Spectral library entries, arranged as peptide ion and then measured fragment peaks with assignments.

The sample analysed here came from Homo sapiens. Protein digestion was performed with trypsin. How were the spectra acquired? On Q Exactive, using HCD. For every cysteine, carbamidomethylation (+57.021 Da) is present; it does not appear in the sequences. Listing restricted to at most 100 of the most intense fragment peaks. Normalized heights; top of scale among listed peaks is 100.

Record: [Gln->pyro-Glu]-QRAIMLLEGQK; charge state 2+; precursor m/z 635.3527
mz = 101.071 ab = 15 ann = imm(Q)
mz = 102.055 ab = 24 ann = imm(E)
mz = 110.071 ab = 18
mz = 115.087 ab = 11
mz = 120.081 ab = 75
mz = 129.102 ab = 100 ann = y1-H2O
mz = 130.086 ab = 33 ann = y1-NH3
mz = 133.061 ab = 6
mz = 136.076 ab = 27
mz = 143.118 ab = 6
mz = 144.084 ab = 23
mz = 147.113 ab = 54 ann = y1
mz = 169.133 ab = 17
mz = 173.128 ab = 8
mz = 175.119 ab = 27
mz = 177.102 ab = 9
mz = 181.097 ab = 6
mz = 185.164 ab = 6
mz = 186.087 ab = 10
mz = 187.071 ab = 7
mz = 197.128 ab = 19
mz = 201.105 ab = 7
mz = 201.123 ab = 21
mz = 205.097 ab = 9
mz = 215.139 ab = 5
mz = 226.118 ab = 7
mz = 229.101 ab = 27
mz = 229.118 ab = 7
mz = 235.108 ab = 14
mz = 240.134 ab = 16
mz = 243.133 ab = 6
mz = 244.092 ab = 8
mz = 257.160 ab = 7 ann = y2-H2O
mz = 258.108 ab = 8
mz = 258.145 ab = 48 ann = y2-NH3
mz = 268.140 ab = 8 ann = b2
mz = 276.155 ab = 29
mz = 292.128 ab = 7
mz = 300.173 ab = 7
mz = 315.165 ab = 5 ann = y3-NH3
mz = 326.171 ab = 16
mz = 328.169 ab = 17
mz = 332.193 ab = 19 ann = y3
mz = 345.224 ab = 8
mz = 435.270 ab = 7
mz = 438.233 ab = 7
mz = 440.751 ab = 7
mz = 443.195 ab = 26
mz = 460.221 ab = 7
mz = 461.234 ab = 12 ann = y4
mz = 472.276 ab = 91
mz = 474.268 ab = 7
mz = 475.241 ab = 6
mz = 483.296 ab = 10
mz = 487.229 ab = 8
mz = 497.291 ab = 7
mz = 505.272 ab = 7
mz = 561.813 ab = 7
mz = 569.346 ab = 13
mz = 571.289 ab = 30
mz = 574.318 ab = 9 ann = y5
mz = 583.301 ab = 13 ann = b5
mz = 585.359 ab = 11
mz = 586.299 ab = 15
mz = 587.350 ab = 18
mz = 607.282 ab = 7
mz = 625.860 ab = 6
mz = 626.349 ab = 9 ann = p-H2O^2
mz = 626.841 ab = 17 ann = p-NH3^2
mz = 637.331 ab = 12
mz = 666.362 ab = 18
mz = 684.374 ab = 41
mz = 687.402 ab = 6 ann = y6
mz = 696.384 ab = 30 ann = b6
mz = 698.443 ab = 7
mz = 720.362 ab = 7
mz = 750.412 ab = 10
mz = 752.393 ab = 9
mz = 781.473 ab = 8 ann = a7
mz = 797.456 ab = 43
mz = 802.439 ab = 6
mz = 809.468 ab = 33 ann = b7
mz = 818.438 ab = 6 ann = y7
mz = 826.536 ab = 6
mz = 878.468 ab = 5
mz = 910.522 ab = 12 ann = a8
mz = 938.512 ab = 36 ann = b8
mz = 939.391 ab = 7
mz = 941.564 ab = 12
mz = 993.578 ab = 7
mz = 995.531 ab = 21 ann = b9
mz = 1002.562 ab = 6 ann = y9
mz = 1012.555 ab = 7
mz = 1040.629 ab = 6
mz = 1095.600 ab = 13 ann = a10
mz = 1096.589 ab = 6
mz = 1097.647 ab = 7
mz = 1123.593 ab = 18 ann = b10
mz = 1141.604 ab = 7
mz = 1224.570 ab = 6
How sure: 0.99